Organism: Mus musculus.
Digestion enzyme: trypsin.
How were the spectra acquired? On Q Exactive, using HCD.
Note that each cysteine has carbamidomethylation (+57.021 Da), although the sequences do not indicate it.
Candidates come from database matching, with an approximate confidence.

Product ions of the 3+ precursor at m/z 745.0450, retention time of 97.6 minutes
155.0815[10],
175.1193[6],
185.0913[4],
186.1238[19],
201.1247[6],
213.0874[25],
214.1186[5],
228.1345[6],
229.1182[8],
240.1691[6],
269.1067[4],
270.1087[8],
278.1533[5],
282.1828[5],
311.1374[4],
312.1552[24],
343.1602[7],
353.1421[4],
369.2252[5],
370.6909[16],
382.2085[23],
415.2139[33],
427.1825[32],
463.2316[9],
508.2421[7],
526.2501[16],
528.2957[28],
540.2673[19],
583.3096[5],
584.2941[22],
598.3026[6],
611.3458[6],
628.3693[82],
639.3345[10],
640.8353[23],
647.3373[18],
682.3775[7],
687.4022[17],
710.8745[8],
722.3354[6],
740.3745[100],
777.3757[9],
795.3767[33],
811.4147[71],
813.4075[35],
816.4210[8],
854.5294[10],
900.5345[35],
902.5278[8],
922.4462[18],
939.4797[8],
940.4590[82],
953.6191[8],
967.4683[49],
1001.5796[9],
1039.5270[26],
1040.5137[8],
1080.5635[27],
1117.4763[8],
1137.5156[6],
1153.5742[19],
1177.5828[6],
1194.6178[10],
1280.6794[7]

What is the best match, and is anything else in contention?
VPDVDISSPGINVEAPDIHMK
Probability correct: 0.98

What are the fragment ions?
int(PG) = 155.0815 | int(SP) = 185.0913 | int(NV-CO) = 186.1238 | int(IS) = 201.1247 | int(PD) = 213.0874 | int(NV) = 214.1186 | int(IN) = 228.1345 | int(DI) = 229.1182 | int(HM) = 269.1067 | y2+ = 278.1533 | b3+ = 312.1552 | int(NVE) = 343.1602 | y6++ = 370.6909 | int(PGIN) = 382.2085 | y3+ = 415.2139 | int(PDVD) = 427.1825 | int(PDIH) = 463.2316 | b5-H2O+ = 508.2421 | b5+ = 526.2501 | y4+ = 528.2957 | int(PDVDI) = 540.2673 | b6+ = 639.3345 | y13++ = 710.8745 | y6+ = 740.3745 | b8-H2O+ = 795.3767 | y7+ = 811.4147 | b8+ = 813.4075 | y8-H2O+ = 922.4462 | a10+ = 939.4797 | y8+ = 940.4590 | b10+ = 967.4683 | y9+ = 1039.5270 | b11+ = 1080.5635 | y10+ = 1153.5742 | b12-NH3+ = 1177.5828 | b12+ = 1194.6178

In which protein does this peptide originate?
AHNAK nucleoprotein (Ahnak, E9Q616), residues 4899 to 4919.

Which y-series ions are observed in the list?
y2, y3, y4, y6, y7, y8, y9, y10 and y13.

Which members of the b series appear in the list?
b3, b5, b6, b8, b10, b11 and b12.

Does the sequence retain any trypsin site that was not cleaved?
None were missed.